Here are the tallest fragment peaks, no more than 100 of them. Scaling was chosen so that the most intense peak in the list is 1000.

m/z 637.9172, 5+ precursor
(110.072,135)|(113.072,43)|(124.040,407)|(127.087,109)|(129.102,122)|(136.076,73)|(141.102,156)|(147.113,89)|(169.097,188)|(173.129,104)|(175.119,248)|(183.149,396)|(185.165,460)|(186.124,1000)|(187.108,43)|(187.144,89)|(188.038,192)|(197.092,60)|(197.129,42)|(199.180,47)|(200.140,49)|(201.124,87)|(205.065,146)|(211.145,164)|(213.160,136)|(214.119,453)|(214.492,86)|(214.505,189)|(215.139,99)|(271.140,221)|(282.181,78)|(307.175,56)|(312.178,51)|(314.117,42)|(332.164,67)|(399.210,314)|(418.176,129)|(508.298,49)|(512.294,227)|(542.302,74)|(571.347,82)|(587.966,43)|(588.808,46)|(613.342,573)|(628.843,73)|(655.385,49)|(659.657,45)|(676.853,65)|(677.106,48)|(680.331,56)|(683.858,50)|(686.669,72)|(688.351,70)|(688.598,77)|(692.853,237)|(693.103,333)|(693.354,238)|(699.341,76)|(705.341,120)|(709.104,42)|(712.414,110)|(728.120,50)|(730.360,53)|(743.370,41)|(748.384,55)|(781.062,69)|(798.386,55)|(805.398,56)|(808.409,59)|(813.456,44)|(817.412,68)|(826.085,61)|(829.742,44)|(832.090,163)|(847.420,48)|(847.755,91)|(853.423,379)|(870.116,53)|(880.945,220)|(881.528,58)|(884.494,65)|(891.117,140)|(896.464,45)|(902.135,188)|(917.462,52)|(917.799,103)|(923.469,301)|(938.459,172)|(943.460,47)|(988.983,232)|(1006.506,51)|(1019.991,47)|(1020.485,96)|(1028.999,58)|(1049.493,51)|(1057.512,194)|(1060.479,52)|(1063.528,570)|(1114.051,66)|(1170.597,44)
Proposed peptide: NVGM(ox)PIAM(ox)LLHTDGAHERPGGDATVTISHR
Certainty: near certain, 99%
PTMs: oxidation on M4 and oxidation on M8
Molecular formula: C133H217N43O44S2
Calculated mass: 3184.5506 Da
Precursor error: -0.3 ppm
Explained intensity: 53%
Bond coverage: 22 of 29
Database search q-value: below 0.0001
From protein: Bifunctional methylenetetrahydrofolate dehydrogenase/cyclohydrolase, mitochondrial (MTHFD2, P13995)
Position in protein: 204-233
Species: Homo sapiens
Order not shown by the fragments: N1-V2, G14-H16, R18-D22
Peak annotations: [(110.072, "H immonium"), (173.129, "int. TV-CO"), (175.119, "y1"), (183.149, "int. PI-CO"), (186.124, "a2"), (187.144, "int. TI-CO"), (197.092, "b2-NH3"), (197.129, "int. TI-H2O"), (201.124, "int. TV"), (205.065, "int. GM(ox)"), (211.145, "int. PI"), (214.119, "b2"), (215.139, "int. TI"), (271.140, "b3"), (282.181, "int. PIA"), (307.175, "y5++"), (312.178, "y2"), (332.164, "int. IAM(ox)"), (399.210, "y3"), (418.176, "b4"), (512.294, "y4"), (542.302, "int. PIAM(ox)L"), (613.342, "y5"), (655.385, "int. PIAM(ox)LL"), (659.657, "y19+++"), (683.858, "y13++"), (705.341, "y20+++"), (712.414, "y6"), (748.384, "y14++"), (813.456, "y7"), (829.742, "y23+++"), (853.423, "y24+++"), (880.945, "y17++"), (884.494, "y8"), (891.117, "y25+++"), (923.469, "y26+++"), (938.459, "y18++"), (988.983, "y19++"), (1057.512, "y20++"), (1114.051, "y21++"), (1170.597, "y22++")]

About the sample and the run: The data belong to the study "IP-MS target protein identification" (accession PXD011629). Sample details: material: SDS-PAGE gel band of immunoprecipitate; treatment: immunoprecipitation with monoclonal antibody; extract: antibody pull-down, in-gel digest. The protein sample was treated with trypsin for digestion. Fragmentation mode: HCD.